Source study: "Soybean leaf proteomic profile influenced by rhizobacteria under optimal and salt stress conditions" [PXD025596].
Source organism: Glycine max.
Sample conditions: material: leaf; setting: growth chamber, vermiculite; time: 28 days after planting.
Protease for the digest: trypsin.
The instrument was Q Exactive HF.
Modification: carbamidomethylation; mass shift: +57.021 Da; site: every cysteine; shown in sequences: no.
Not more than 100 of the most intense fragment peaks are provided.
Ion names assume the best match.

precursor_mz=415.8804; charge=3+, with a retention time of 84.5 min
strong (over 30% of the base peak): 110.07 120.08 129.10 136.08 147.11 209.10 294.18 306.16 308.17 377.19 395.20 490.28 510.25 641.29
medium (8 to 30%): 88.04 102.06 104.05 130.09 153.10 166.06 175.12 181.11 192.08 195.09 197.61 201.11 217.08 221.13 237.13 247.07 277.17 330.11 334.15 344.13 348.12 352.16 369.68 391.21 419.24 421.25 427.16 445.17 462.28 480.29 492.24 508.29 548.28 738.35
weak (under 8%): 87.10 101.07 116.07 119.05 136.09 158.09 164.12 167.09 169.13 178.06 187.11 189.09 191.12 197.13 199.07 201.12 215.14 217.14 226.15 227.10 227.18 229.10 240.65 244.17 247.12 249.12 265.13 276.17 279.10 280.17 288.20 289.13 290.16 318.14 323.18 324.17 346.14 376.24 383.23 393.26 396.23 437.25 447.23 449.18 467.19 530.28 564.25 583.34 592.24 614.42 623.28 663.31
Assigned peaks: 88.04 imm. D; 104.05 imm. M; 110.07 imm. H; 120.08 imm. F; 129.10 y(1)-H2O; 130.09 y(1)-NH3; 147.11 y(1); 181.11 a(2); 187.11 int. VS; 189.09 int. DT-CO; 199.07 int. DT-H2O; 201.11 int. PM-CO; 201.12 int. SL; 209.10 b(2); 217.08 int. DT; 221.13 int. TF-CO; 229.10 int. PM; 237.13 int. HV; 247.07 int. MD; 247.12 y(4)-NH3++; 249.12 int. TF; 276.17 y(2)-H2O; 280.17 a(3); 290.16 b(3)-H2O; 294.18 y(2); 306.16 int. HVS-H2O; 308.17 b(3); 324.17 int. HVS; 330.11 int. MDT-H2O; 344.13 int. PMD; 348.12 int. MDT; 369.68 y(6)++; 377.19 b(4)-H2O; 395.20 b(4); 437.25 int. HVSL; 445.17 int. PMDT; 480.29 a(5); 490.28 b(5)-H2O; 492.24 y(4)-H2O; 508.29 b(5); 510.25 y(4); 592.24 int. PMDTF; 623.28 y(5)-H2O; 641.29 y(5); 738.35 y(6)
Assignment: AHVSLPMDTFK
Conf.: very high
Mods: none
Chemical formula: C56H88N14O16S
Calculated monoisotopic mass: 1244.6223 Da
Error: -2.4 ppm
Explained intensity: 71%
Observed mass: 1244.619 Da
Residues whose order the peaks leave open: A1-H2, D8-T9